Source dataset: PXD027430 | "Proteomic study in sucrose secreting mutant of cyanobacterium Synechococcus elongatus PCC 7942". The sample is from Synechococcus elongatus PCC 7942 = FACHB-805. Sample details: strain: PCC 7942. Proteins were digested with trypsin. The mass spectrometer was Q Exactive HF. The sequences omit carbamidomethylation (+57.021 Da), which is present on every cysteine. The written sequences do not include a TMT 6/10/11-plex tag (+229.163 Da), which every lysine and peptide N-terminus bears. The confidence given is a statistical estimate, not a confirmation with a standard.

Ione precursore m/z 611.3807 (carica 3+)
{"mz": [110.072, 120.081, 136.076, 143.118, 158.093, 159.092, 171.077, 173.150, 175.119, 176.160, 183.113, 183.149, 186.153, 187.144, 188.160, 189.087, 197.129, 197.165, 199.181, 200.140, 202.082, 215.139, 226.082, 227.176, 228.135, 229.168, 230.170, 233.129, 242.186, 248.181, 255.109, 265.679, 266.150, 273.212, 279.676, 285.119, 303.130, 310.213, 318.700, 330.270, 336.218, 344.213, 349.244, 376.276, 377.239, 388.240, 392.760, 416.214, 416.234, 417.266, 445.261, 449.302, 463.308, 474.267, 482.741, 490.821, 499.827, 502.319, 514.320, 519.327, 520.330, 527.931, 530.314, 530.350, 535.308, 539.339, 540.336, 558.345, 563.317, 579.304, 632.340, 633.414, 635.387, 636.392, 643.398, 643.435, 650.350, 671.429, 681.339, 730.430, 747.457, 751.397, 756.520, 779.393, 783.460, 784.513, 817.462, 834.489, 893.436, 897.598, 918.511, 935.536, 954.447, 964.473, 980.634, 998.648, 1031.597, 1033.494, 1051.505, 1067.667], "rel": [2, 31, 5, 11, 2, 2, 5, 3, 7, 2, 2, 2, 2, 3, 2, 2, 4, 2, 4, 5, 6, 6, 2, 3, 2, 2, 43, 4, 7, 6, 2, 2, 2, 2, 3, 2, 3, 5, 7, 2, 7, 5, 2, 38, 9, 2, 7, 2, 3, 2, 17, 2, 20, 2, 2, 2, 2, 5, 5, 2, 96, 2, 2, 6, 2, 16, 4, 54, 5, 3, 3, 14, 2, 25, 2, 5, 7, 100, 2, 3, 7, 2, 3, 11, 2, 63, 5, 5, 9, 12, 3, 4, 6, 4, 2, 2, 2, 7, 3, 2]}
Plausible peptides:
1) NTLIILTSNIGSK (confident, 99%)
PTMs: only the fixed ones
Theoretical neutral mass: 1831.1184 Da
Intensity explained: 67%
Cleavages seen: 12 of 12
Measured neutral mass: 1831.120 Da
Residues the ladder does not order: none
Assigned peaks: 376.276 is y1, 463.308 is y2, 520.330 is y3, 633.414 is y4, 747.457 is y5, 834.489 is y6, 935.536 is y7, 344.213 is b1, 445.261 is b2, 558.345 is b3, 671.429 is b4, 784.513 is b5, 897.598 is b6, 998.648 is b7, 502.319 is y3-18, 730.430 is y5-17, 817.462 is y6-17, 918.511 is y7-17, 1031.597 is y8-17, 540.336 is b3-18, 980.634 is b7-18, 1067.667 is b8-18, 417.266 is a2, 530.350 is a3, 643.435 is a4, 756.520 is a5, 171.077 is int. TS-18, 187.144 is int. TL-28, 189.087 is int. TS, 197.129 is int. TL-18, 199.181 is int. LI-28, 200.140 is int. NI-28, 202.082 is int. SN, 215.139 is int. TL, 227.176 is int. LI, 228.135 is int. NI, 285.119 is int. TSN-18, 303.130 is int. TSN, 416.214 is int. LTSN, 230.170 is intact tag
Another precursor seems to contribute: FWSENASFPYK (3+, m/z 611.99): 539.339 is y2, 563.317 is b2, 636.392 is y3, 650.350 is b3, 779.393 is b4, 783.460 is y4, 893.436 is b5, 964.473 is b6, 1051.505 is b7